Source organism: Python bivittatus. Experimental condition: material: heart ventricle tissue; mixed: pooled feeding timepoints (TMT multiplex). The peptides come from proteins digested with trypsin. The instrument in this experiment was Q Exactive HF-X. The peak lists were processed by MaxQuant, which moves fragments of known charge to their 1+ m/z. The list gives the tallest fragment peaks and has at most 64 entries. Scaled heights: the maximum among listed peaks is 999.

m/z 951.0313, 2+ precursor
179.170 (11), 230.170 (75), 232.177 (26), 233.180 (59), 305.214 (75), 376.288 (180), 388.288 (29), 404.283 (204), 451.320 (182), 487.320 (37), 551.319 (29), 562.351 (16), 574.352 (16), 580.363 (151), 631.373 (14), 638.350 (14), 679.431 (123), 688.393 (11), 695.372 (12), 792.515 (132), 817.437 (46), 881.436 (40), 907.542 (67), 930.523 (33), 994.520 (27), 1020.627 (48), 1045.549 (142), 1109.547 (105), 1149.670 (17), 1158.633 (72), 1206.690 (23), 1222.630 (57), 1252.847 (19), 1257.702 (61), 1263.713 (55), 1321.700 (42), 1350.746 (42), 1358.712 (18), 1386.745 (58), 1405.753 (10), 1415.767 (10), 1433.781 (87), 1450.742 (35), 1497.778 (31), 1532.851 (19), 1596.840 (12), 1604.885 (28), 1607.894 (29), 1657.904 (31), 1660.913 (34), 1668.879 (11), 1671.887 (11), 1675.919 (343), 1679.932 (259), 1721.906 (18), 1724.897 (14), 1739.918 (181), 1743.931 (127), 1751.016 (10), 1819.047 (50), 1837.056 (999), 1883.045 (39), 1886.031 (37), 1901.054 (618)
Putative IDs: {"[+304.2071]-VM[+15.9949]SGGELDIVEK[+304.2071]": "99%"}
Formula: C70[13C]14H143N15[15N]4O27S | Mass error: +0.4 ppm | Bond coverage: 11 of 11 | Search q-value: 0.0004 | Protein's organism: Python bivittatus | Order not fixed by the main ion series: none
Fragment matches:
179.170 11 ?
230.170 75 ?
232.177 26 ?
233.180 59 ?
305.214 75 intact tag
376.288 180 a1
388.288 29 ?
404.283 204 b1
451.320 182 y1
487.320 37 b2-CH4SO
551.319 29 b2
562.351 16 y2-H2O
574.352 16 b3-CH4SO
580.363 151 y2
631.373 14 b4-CH4SO
638.350 14 b3
679.431 123 y3
688.393 11 b5-CH4SO
695.372 12 b4
792.515 132 y4
817.437 46 b6-CH4SO
881.436 40 b6
907.542 67 y5
930.523 33 b7-CH4SO
994.520 27 b7
1020.627 48 y6
1045.549 142 b8-CH4SO
1109.547 105 b8
1149.670 17 y7
1158.633 72 b9-CH4SO
1206.690 23 y8
1222.630 57 b9
1252.847 19 ?
1257.702 61 b10-CH4SO
1263.713 55 y9
1321.700 42 b10
1350.746 42 y10
1358.712 18 ?
1386.745 58 b11-CH4SO
1405.753 10 ?
1415.767 10 ?
1433.781 87 y11-CH4SO
1450.742 35 b11
1497.778 31 y11
1532.851 19 ?
1596.840 12 ?
1604.885 28 ?
1607.894 29 ?
1657.904 31 ?
1660.913 34 ?
1668.879 11 ?
1671.887 11 ?
1675.919 343 ?
1679.932 259 ?
1721.906 18 ?
1724.897 14 ?
1739.918 181 ?
1743.931 127 ?
1751.016 10 ?
1819.047 50 ?
1837.056 999 ?
1883.045 39 ?
1886.031 37 ?
1901.054 618 parent